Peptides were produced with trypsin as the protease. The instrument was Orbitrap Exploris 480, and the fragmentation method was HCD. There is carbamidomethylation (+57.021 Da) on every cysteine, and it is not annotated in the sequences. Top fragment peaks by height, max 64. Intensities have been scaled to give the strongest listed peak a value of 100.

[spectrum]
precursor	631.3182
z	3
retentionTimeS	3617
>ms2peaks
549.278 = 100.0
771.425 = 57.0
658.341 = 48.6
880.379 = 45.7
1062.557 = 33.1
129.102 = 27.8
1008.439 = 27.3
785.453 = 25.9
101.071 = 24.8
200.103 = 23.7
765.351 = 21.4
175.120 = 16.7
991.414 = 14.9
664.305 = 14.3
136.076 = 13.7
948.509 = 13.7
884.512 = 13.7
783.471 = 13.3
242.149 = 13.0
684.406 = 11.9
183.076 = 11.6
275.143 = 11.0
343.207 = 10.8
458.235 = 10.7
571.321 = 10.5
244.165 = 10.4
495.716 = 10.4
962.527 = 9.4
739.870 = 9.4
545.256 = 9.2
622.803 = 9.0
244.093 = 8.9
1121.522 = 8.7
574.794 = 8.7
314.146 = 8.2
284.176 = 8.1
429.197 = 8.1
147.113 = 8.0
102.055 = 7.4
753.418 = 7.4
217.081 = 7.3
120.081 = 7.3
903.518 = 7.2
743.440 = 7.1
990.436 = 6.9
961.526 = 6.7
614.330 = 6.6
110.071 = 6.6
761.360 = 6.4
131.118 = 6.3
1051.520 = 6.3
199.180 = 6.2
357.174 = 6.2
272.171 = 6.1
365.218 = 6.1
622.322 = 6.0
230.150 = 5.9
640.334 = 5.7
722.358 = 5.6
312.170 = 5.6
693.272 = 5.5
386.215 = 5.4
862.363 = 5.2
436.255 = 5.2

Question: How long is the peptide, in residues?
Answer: It contains 16 residues.

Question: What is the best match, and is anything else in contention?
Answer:
1. TKADEIILQDTDPNYR | 0.99

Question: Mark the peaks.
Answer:
| m/z | ion |
|---|---|
| 549.278 | y4 |
| 771.425 | b7 |
| 658.341 | b6 |
| 880.379 | y7 |
| 1008.439 | y8 |
| 101.071 | immonium Q |
| 765.351 | y6 |
| 175.120 | y1 |
| 991.414 | y8-NH3 |
| 664.305 | y5 |
| 136.076 | immonium Y |
| 884.512 | b8 |
| 242.149 | LQ internal |
| 275.143 | y4++ |
| 495.716 | y8-H2O++ |
| 545.256 | b5 |
| 244.093 | QD internal |
| 1121.522 | y9 |
| 429.197 | ADEI internal |
| 102.055 | immonium E |
| 753.418 | b7-H2O |
| 217.081 | DT internal |
| 990.436 | y8-H2O |
| 357.174 | LQD internal |
| 230.150 | b2 |
| 640.334 | b6-H2O |
| 386.215 | b7++ |
| 862.363 | y7-H2O |
Probably mixed in: AQNYTLLDAPR/2 at m/z 631.33, with b2 200.103, y2 272.171, b3 314.146, y3 343.207, y4 458.235, y5 571.321, y6 684.406, y7 785.453, y8 948.509, y9 1062.557